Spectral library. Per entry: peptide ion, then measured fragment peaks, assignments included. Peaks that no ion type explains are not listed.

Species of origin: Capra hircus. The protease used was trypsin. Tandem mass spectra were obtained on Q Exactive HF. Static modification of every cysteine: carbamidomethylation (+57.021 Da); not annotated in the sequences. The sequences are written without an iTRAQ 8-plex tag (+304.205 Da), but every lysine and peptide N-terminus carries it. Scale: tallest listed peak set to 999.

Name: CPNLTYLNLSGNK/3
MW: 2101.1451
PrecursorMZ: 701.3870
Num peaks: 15
133.043 88 imm(C(cam))
136.076 999 imm(Y)
305.211 292 intact tag
325.188 68 int. PNL
391.196 108 int. YLN
451.314 565 y1
465.241 601 b1
622.388 89 y3
676.334 205 b3
709.413 235 y4
789.419 116 b4
822.499 70 y5
872.450 322 b5-H2O
890.468 153 b5
1053.533 93 b6
Certainty: confident, 99%

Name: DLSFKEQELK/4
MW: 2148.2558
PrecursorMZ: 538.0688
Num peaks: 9
101.071 105 imm(Q)
102.055 148 imm(E)
305.208 209 intact tag
420.235 283 b1
451.314 999 y1
533.322 124 b2
564.399 273 y2
602.345 128 b3-H2O
620.352 99 b3
Certainty: confident, 98%

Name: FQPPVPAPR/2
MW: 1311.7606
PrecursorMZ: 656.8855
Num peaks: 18
112.087 109 imm(R-NH3)
158.092 120 y1-NH3
175.119 404 y1
255.146 471 y2-NH3
272.172 122 y2
294.182 239 int. PPV
423.236 214 y4-NH3
424.283 140 a1
440.263 335 y4
452.277 438 b1
462.272 104 int. PPVPA
552.341 85 a2
580.337 309 b2
636.383 288 y6
716.407 244 y7-NH3
733.435 999 y7
844.471 152 y8-NH3
861.491 219 y8
Certainty: confident, 99%

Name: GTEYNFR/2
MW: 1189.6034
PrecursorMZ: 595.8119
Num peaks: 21
102.055 141 imm(E)
112.087 314 imm(R-NH3)
136.076 786 imm(Y)
158.093 311 y1-NH3
175.119 999 y1
305.162 257 y2-NH3
305.210 167 intact tag
322.189 215 y2
362.227 430 b1
419.204 204 y3-NH3
445.267 109 b2-H2O
463.278 185 b2
564.328 130 a3
574.308 115 b3-H2O
592.319 475 b3
599.292 478 y4
710.329 119 y5-H2O
728.328 116 y5
755.382 187 b4
829.383 170 y6
869.424 166 b5
Certainty: probable, 90%

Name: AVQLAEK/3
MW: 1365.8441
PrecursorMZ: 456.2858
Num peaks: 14
101.071 376 imm(Q)
102.055 204 imm(E)
305.208 196 intact tag
348.250 50 a1
376.246 999 b1
447.317 87 a2
451.314 482 y1
475.314 549 b2
562.348 68 y2-H2O
575.380 48 a3
580.359 154 y2
603.372 495 b3
651.393 120 y3
716.458 38 b4
Certainty: confident, 99%

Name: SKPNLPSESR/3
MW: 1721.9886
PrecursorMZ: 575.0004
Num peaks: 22
112.087 124 imm(R-NH3)
158.092 144 y1-NH3
175.119 485 y1
245.125 130 y2-NH3
262.151 826 y2
296.122 100 int. PSE-H2O
305.209 217 intact tag
314.132 90 int. PSE
325.185 98 int. PNL
392.240 379 b1
401.165 74 int. PSES
412.772 402 b2++
461.295 92 b3++
478.223 96 y4
518.320 585 b4++
557.268 221 y5-H2O
558.253 278 y5-NH3
688.362 142 y6
731.425 113 b8++
802.396 116 y7
882.427 86 y8-NH3
899.456 999 y8
Certainty: confident, 99%